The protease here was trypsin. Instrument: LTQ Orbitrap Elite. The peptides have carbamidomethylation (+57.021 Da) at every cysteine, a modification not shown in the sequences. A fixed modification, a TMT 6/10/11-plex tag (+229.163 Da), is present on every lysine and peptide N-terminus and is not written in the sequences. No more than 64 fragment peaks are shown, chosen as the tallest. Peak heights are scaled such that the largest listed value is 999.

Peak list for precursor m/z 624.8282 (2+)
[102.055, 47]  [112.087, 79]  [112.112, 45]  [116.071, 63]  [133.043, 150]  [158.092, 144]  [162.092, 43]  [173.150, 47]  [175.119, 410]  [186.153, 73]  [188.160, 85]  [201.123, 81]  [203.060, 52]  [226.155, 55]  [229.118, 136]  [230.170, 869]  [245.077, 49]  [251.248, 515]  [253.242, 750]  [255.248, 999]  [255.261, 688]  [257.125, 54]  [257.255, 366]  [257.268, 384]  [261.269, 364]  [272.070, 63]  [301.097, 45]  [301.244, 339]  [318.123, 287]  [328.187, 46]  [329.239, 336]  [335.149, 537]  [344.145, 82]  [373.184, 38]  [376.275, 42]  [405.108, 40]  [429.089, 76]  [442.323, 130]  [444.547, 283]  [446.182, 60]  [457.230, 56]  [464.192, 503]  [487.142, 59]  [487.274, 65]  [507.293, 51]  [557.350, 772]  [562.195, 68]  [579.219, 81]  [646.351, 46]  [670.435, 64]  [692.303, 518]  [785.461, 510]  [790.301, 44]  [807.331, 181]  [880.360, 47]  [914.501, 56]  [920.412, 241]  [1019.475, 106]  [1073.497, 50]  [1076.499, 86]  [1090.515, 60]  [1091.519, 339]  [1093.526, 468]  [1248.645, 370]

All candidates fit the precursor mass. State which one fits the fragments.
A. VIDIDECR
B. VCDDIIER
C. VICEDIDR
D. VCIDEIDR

Candidate A, VIDIDECR. Matched b and y ion counts: 13 for A, 3 for B, 5 for C and 3 for D.

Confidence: very high
Peak identities: y1 = 175.119; y2 = 335.149; y3 = 464.192; y4 = 579.219; y5 = 692.303; y6 = 807.331; y7 = 920.412; b1 = 329.239; b2 = 442.323; b3 = 557.350; b4 = 670.435; b5 = 785.461; b6 = 914.501; y1-NH3 = 158.092; y2-NH3 = 318.123; y3-H2O = 446.182; y4-NH3 = 562.195; y6-NH3 = 790.301; a1 = 301.244; precursor = 1248.645; DID internal = 344.145; DEC internal = 405.108; IDID internal = 457.230; E immonium = 102.055; R-NH3 immonium = 112.087; C(cam) immonium = 133.043; cleaved tag = 230.170